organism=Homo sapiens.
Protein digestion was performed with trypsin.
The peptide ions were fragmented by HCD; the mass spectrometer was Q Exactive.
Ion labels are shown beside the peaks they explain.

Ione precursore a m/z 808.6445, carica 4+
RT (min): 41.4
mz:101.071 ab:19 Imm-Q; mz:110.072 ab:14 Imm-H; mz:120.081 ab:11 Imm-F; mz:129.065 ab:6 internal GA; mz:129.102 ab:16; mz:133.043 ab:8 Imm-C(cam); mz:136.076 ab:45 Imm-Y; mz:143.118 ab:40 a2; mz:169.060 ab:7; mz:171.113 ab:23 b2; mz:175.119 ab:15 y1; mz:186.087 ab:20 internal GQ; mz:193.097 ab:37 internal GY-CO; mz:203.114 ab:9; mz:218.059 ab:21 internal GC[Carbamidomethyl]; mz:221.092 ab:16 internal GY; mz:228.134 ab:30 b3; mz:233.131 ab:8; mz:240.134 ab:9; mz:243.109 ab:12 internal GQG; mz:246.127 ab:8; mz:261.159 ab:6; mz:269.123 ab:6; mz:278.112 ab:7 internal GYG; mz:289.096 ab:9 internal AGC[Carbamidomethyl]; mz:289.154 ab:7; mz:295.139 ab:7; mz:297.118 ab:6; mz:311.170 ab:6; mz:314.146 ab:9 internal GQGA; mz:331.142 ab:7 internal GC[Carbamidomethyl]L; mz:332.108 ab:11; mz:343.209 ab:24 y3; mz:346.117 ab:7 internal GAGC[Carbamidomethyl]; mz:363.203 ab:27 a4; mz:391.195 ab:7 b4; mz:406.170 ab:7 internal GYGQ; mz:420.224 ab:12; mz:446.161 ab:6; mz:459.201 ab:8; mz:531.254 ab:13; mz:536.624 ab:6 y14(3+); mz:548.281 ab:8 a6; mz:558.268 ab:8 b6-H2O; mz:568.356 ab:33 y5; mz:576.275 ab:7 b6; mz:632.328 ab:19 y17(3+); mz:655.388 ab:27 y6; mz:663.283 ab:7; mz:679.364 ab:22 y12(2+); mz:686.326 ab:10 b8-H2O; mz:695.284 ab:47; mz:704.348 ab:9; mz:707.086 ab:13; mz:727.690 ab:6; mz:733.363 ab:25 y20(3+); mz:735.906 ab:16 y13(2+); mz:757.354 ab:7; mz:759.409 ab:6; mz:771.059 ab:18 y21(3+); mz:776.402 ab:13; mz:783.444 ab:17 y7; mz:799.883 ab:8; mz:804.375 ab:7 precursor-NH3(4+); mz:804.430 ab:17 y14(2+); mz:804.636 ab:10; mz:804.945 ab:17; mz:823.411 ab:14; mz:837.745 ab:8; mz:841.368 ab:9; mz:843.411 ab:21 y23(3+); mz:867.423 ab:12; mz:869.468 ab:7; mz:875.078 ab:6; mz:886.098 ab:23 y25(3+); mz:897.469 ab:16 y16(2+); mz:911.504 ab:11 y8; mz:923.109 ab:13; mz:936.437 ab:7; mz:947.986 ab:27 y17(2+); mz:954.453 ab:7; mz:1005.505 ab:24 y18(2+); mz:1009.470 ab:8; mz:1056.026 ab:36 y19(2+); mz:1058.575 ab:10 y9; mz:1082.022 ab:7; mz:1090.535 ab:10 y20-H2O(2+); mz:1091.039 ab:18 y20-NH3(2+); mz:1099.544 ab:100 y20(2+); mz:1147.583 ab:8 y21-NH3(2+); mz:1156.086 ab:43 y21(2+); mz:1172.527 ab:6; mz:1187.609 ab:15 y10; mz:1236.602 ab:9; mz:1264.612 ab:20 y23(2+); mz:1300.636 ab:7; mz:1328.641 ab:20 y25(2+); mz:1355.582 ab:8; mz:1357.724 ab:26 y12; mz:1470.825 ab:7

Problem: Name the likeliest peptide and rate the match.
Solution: GIGYGQGAGC[Carbamidomethyl]LSTDTGEHLGLQ[Deamidated]FQQSPKPAR (near certain)